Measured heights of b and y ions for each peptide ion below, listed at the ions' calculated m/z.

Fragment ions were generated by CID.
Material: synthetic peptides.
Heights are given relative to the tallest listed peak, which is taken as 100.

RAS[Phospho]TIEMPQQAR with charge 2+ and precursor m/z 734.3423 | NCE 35
228.146|9 b2
246.156|3 y2
374.215|5 y3
395.144|2 b3
483.709|5 b8^2
486.750|4 y8^2
496.192|3 b4
502.273|3 y4
537.274|3 y9^2
547.739|2 b9^2
599.326|100 y5
609.276|18 b5
620.773|5 y10^2
647.286|3 b11^2
656.292|2 y11^2
730.366|3 y6
738.318|3 b6
859.409|53 y7
869.359|56 b7
972.493|23 y8
1073.541|47 y9
1094.470|8 b9
1222.529|5 b10
1240.539|25 y10
1293.566|9 b11
1311.576|4 y11

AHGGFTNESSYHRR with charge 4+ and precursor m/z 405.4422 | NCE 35
175.119|8 y1
209.103|8 b2
234.643|2 y3^2
235.611|3 b5^2
269.140|3 y6^3
286.135|25 b6^2
312.155|21 y7^3
316.175|7 y4^2
323.146|2 b4
331.220|2 y2
343.156|15 b7^2
350.169|45 y8^3
359.691|50 y5^2
383.851|32 y9^3
432.874|1 y10^3
451.194|4 b9^2
451.881|3 y11^3
467.728|100 y7^2
468.279|67 y3
470.215|37 b5
470.888|11 y12^3
482.217|1 b13^3
494.710|3 b10^2
516.575|63 y13^3
524.750|79 y8^2
571.262|20 b6
575.273|4 y9^2
576.241|2 b11^2
631.342|6 y4
648.808|3 y10^2
685.305|9 b7

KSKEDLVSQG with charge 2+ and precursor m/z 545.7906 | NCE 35
204.098|10 y2
216.134|27 b2
291.130|29 y3
344.229|2 b3
390.198|5 y4
400.729|4 b7^2
444.245|9 b8^2
473.272|9 b4
481.743|11 y9^2
503.282|9 y5
508.275|40 b9^2
588.299|16 b5
618.309|3 y6
701.383|19 b6
747.352|2 y7
800.451|100 b7
875.447|3 y8
887.483|24 b8
962.479|26 y9

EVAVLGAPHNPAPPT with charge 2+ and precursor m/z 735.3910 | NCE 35
217.118|4 y2
300.155|4 b3
314.171|65 y3
385.208|1 y4
399.224|5 b4
482.261|2 y5
494.764|2 b10^2
512.308|8 b5
536.283|1 y11^2
569.329|4 b6
578.809|2 b12^2
585.817|2 y12^2
596.304|2 y6
621.336|2 y13^2
627.336|14 b13^2
640.366|19 b7
670.870|3 y14^2
675.862|16 b14^2
830.416|34 y8
901.453|8 y9
958.474|26 y10
988.521|4 b10
1071.558|12 y11
1156.611|100 b12
1170.627|1 y12
1253.664|2 b13

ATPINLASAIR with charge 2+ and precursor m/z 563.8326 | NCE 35
359.240|2 y3
446.272|3 y4
477.790|100 y9^2
517.309|3 y5
610.356|2 b6
681.393|2 b7
744.436|3 y7
952.546|2 b10
954.573|6 y9

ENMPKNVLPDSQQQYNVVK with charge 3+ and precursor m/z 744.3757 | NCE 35
244.093|2 b2
246.181|5 y2
345.250|4 y3
375.133|4 b3
375.711|1 y6^2
407.200|3 b7^2
439.740|4 y7^2
459.293|10 y4
463.742|8 b8^2
503.769|3 y8^2
547.285|6 y9^2
569.782|2 b10^2
604.799|1 y10^2
613.298|9 b11^2
622.356|16 y5
653.325|100 y11^2
677.327|3 b12^2
709.867|9 y12^2
714.324|3 b6
750.414|7 y6
805.386|9 b14^2
813.392|14 b7
816.423|1 y14^2
878.473|24 y7
880.471|4 y15^2
886.917|5 b15^2
926.476|55 b8
928.997|20 y16^2
943.939|8 b16^2
993.473|25 b17^2
994.517|17 y17^2
1006.532|4 y8
1043.007|34 b18^2
1093.564|5 y9
1138.556|3 b10
1208.591|3 y10
1305.643|23 y11

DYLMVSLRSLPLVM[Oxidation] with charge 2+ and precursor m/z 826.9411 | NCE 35
265.122|4 y2
392.182|1 b3
475.258|68 y4
588.343|4 y5
622.291|2 b5
638.342|2 b11^2
675.375|3 y6
687.896|2 y12^2
694.884|3 b12^2
744.418|19 b13^2
944.560|1 y8
978.508|5 b8
1031.592|5 y9
1065.540|4 b9
1130.660|2 y10
1178.624|100 b10
1388.761|4 b12
1487.829|6 b13

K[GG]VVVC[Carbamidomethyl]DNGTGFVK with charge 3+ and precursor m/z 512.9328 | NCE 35
147.113|4 y1
221.145|1 b3^2
246.181|16 y2
270.679|10 b4^2
276.163|9 y5^2
304.674|2 y6^2
342.214|29 b2
350.694|67 b5^2
361.695|15 y7^2
393.250|8 y3
408.208|50 b6^2
419.209|16 y8^2
441.282|45 b3
450.271|39 y4
465.229|100 b7^2
493.740|32 b8^2
499.224|24 y9^2
540.350|92 b4
544.264|20 b9^2
548.758|24 y10^2
551.319|26 y5
572.774|3 b10^2
598.292|24 y11^2
608.340|78 y6
646.309|20 b11^2
647.827|6 y12^2
695.843|23 b12^2
700.381|19 b5
722.383|22 y7
815.408|15 b6
837.410|21 y8
929.451|1 b7
997.441|2 y9

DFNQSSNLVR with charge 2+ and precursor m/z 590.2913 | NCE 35
175.119|14 y1
263.103|15 b2
274.187|27 y2
377.146|10 b3
387.271|13 y3
402.222|1 y7^2
459.244|61 y8^2
501.314|16 y4
505.204|32 b4
532.778|8 y9^2
675.378|100 y6
679.268|4 b6
793.311|5 b7
803.437|33 y7
906.395|19 b8
917.480|31 y8
1005.464|24 b9

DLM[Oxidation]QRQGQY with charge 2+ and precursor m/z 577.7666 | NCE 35
182.081|3 y1
229.118|2 b2
310.140|4 y2
367.161|6 y3
376.154|6 b3
423.200|4 b7^2
463.711|39 y7^2
487.230|100 b8^2
495.220|15 y4
504.212|5 b4
520.253|4 y8^2
651.321|15 y5
660.313|21 b5
779.379|19 y6
788.372|27 b6
845.393|8 b7
926.415|5 y7
973.452|8 b8